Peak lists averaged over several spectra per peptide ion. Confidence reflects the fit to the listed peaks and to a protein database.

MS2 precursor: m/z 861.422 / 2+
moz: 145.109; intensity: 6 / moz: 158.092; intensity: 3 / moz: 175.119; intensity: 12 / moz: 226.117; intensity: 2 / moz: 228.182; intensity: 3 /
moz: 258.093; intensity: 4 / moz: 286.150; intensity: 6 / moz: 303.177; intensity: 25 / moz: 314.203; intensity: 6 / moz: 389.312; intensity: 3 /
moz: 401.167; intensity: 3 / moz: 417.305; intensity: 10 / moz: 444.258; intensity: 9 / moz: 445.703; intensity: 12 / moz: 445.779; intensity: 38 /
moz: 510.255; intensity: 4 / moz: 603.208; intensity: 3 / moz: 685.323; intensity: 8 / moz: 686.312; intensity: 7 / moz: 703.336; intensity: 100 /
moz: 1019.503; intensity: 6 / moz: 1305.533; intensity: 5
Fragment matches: 175.119: y_1 +R, 303.177: y_2 +Q, 703.336: y_6, 1305.533: y_11, 417.305: b_1 +[+144.1021]-K[+144.1021], 1019.503: b_6, 510.255: b_6++, 158.092: y_1-NH3, 286.150: y_2-NH3, 685.323: y_6-H2O, 686.312: y_6-NH3, 401.167: y_7-NH3++, 389.312: a_1, 258.093: int PC[+57.0215], 603.208: int PC[+57.0215]ETD, 145.109: intact tag
ID: [+144.1021]-K[+144.1021]PC[+57.0215]ETDPSSEQR, very likely, 90%
Modifications: an iTRAQ 4-plex tag on the N-terminus, an iTRAQ 4-plex tag on K1 and carbamidomethylation on C3
Chemical formula: C64[13C]6H116N20[15N]2O26S
Intensity explained: 75%
Bond coverage: 4 of 11
Source protein: Lipoxygenase 2, chloroplastic (LOX2, P38418)
Location: 279-290
Organism: Arabidopsis thaliana
Residues whose order the peaks leave open: P2-D6, P7-E10

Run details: The material is from Arabidopsis thaliana. Spectra were acquired by HCD fragmentation.